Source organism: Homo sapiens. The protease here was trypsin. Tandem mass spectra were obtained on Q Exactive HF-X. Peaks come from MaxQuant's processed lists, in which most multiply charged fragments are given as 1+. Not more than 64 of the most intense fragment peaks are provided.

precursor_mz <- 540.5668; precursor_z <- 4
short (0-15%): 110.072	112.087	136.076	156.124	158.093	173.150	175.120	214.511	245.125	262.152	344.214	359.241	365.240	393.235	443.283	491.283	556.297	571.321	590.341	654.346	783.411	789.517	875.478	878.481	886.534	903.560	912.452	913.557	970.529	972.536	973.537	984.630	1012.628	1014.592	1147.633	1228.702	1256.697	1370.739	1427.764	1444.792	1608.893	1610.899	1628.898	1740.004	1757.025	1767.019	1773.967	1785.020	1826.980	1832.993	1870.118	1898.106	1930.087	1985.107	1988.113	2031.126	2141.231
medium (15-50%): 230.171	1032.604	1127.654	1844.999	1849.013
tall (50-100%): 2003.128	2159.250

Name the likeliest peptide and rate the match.
[TMT6plex]-YYK[TMT6plex]VDENGK[TMT6plex]ISR [99%]

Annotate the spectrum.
{"2159.250": "prec", "1032.604": "y7", "1127.654": "b5", "230.171": "cleaved tag", "1785.020": "b9", "175.120": "y1", "903.560": "y6", "136.076": "immonium Y", "913.557": "b3", "1767.019": "y11", "1256.697": "b6", "1757.025": "a9", "393.235": "b1", "1870.118": "a10", "158.093": "y1-NH3", "1014.592": "y7-H2O", "1898.106": "b10", "1012.628": "b4", "245.125": "y2-NH3", "789.517": "y5", "984.630": "a4", "262.152": "y2", "112.087": "immonium R-NH3", "365.240": "a1", "886.534": "y6-NH3", "443.283": "y6-H2O^2", "1228.702": "a6", "1427.764": "b8", "1370.739": "b7", "556.297": "b2", "1147.633": "y8"}

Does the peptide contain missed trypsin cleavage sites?
Yes; the enzyme missed 2, after K3 and K9.

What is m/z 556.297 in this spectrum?
You are looking at b2 at m/z 556.297, which corresponds to the first 2 residues (YY), charge 1+.

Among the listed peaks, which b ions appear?
b1, b2, b3, b4, b5, b6, b7, b8, b9 and b10.